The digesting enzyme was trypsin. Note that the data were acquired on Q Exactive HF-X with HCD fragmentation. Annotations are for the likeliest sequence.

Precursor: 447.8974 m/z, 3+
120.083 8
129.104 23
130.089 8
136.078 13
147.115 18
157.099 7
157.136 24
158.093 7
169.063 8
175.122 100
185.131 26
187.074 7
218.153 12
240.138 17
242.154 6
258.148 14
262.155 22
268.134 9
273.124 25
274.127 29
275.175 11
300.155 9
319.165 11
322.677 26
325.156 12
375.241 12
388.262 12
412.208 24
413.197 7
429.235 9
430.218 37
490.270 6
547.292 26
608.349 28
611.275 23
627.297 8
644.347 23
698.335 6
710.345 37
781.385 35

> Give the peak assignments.
y1 +R 175.122 | y3 +TV 375.241 | y4 +D 490.270 | y5 +G 547.292 | y6 +P 644.347 | y6 2+ 322.677 | b5 627.297 | b6 +A 698.335 | y1-NH3 158.093 | F immonium 120.083

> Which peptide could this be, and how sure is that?
VNHEFAPGDTVR (prob. 0.99)

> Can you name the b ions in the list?
b5 and b6.